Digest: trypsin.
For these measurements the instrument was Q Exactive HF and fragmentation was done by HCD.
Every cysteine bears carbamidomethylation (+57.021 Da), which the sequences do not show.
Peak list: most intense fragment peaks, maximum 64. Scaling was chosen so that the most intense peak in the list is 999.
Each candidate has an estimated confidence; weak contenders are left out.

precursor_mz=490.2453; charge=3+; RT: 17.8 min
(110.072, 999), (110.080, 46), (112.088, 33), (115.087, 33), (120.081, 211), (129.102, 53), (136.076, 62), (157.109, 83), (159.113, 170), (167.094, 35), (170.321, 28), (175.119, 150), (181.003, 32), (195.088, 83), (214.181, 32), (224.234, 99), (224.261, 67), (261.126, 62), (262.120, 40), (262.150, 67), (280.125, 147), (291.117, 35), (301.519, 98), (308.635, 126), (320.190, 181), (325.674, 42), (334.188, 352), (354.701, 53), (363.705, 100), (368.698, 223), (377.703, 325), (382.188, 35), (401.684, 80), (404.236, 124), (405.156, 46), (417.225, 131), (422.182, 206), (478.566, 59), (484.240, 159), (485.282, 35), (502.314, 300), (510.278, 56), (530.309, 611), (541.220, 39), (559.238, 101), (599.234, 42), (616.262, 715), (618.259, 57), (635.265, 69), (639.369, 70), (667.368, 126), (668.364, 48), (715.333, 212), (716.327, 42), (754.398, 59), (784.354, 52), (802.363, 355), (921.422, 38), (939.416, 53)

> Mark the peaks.
110.072  imm(H)
112.088  imm(R-NH3)
136.076  imm(Y)
157.109  y1-H2O
167.094  int(GH-CO)
175.119  y1
195.088  int(GH)
261.126  int(PY)
262.150  y2
280.125  y4²⁺
308.635  y5²⁺
325.674  b5-NH3²⁺
334.188  b5²⁺
368.698  b6-H2O²⁺
377.703  b6²⁺
401.684  y7²⁺
405.156  y3-NH3
417.225  b3
422.182  y3
484.240  p-H2O³⁺
502.314  a4
530.309  b4
559.238  y4
599.234  y5-NH3
616.262  y5
639.369  a5
667.368  b5
715.333  y6
754.398  b6
784.354  y7-H2O
802.363  y7
939.416  y8

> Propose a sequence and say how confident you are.
RPYLHSVGHCSR
Conf.: 0.99

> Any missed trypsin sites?
No missed cleavages.

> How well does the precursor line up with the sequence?
The m/z calculates to 490.2457, so the error is -0.9 ppm.

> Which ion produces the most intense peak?
The ion at m/z 110.072 is imm(H), corresponding to the immonium ion of histidine.

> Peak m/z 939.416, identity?
For m/z 939.416, the assignment is y8: the last 8 residues (HSVGHCSR), charge 1+.